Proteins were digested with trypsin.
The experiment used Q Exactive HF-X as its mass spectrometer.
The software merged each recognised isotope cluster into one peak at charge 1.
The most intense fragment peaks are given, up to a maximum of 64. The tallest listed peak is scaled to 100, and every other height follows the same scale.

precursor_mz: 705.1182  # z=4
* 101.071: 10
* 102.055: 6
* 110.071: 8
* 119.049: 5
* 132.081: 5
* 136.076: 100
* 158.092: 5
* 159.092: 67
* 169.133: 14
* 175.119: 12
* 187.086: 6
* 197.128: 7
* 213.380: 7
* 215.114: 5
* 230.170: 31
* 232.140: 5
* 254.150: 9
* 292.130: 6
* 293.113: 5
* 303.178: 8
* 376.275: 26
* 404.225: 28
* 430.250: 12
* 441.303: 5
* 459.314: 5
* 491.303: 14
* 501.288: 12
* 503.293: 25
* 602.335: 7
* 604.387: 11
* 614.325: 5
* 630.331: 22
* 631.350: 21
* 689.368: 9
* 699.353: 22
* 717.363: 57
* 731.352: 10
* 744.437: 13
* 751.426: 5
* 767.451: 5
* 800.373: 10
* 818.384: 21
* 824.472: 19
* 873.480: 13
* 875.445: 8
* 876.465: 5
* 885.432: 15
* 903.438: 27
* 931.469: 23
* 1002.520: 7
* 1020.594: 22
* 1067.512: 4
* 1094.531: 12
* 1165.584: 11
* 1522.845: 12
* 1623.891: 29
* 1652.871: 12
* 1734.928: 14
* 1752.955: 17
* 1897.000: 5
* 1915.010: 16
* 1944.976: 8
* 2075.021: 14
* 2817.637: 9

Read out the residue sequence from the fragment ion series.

The precursor, m/z 705.1182 with charge state 4+, has neutral mass 2816.444 Da.

y series, C-terminal residue first, counted from water plus a proton (19.018):
y1 175.119: +156.101 = R
y2 232.140: +57.021 = G
y3 303.178: +71.038 = A
y4 404.225: +101.047 = T
y5 503.293: +99.068 = V
y6 631.350: +128.057 = Q
y7 744.437: +113.087 = L/I
y8 873.480: +129.043 = E
y9 1002.520: +129.040 = E
y10 1165.584: +163.064 = Y
y11 1522.845: +357.261 = K(+229.16)
y12 1623.891: +101.046 = T
y14 1915.010: +291.119 = a gap consistent with Q + Y
Going from the last y ion to the whole peptide (MH+): 902.44 = an unresolved gap

b fragments, read from the N-terminus, starting with one proton (1.007):
b2 430.250: +429.243 = a gap consistent with A + E, after taking off the terminal +229.16
b3 501.288: +71.038 = A
b4 630.331: +129.043 = E
b5 717.363: +87.032 = S
b6 903.438: +186.075 = W
b ion 1652.871: +749.433 = an unresolved gap
b ion 1944.976: +292.105 = a gap consistent with E + Y

Sequence with mass gaps: (429.243 Da)AESW(291.119 Da)TK(tmt)YEELQVTAGR. I and L are not distinguished.

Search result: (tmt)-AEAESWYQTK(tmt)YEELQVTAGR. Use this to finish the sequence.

- (tmt)-AE: calculated 429.243, observed 429.243
- YQ: calculated 291.122, observed 291.119
Calculated mass 2816.439 Da; observed 2816.444 Da.

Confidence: near certain, 99%
Peak annotations:
* 101.071 = Q immonium
* 102.055 = E immonium
* 136.076 = Y immonium
* 158.092 = y1-NH3
* 159.092 = W immonium
* 175.119 = y1
* 215.114 = y2-NH3
* 230.170 = tag ion
* 232.140 = y2
* 292.130 = internal YQ
* 293.113 = internal YE
* 303.178 = y3
* 404.225 = y4
* 430.250 = b2
* 441.303 = internal TK(tmt)-H2O
* 459.314 = internal TK(tmt)
* 501.288 = b3
* 503.293 = y5
* 602.335 = a4
* 614.325 = y6-NH3
* 630.331 = b4
* 631.350 = y6
* 689.368 = a5
* 699.353 = b5-H2O
* 717.363 = b5
* 744.437 = y7
* 873.480 = y8
* 875.445 = a6
* 885.432 = b6-H2O
* 903.438 = b6
* 1002.520 = y9
* 1165.584 = y10
* 1522.845 = y11
* 1623.891 = y12
* 1652.871 = b10
* 1734.928 = y13-NH3
* 1897.000 = y14-H2O
* 1915.010 = y14
* 1944.976 = b12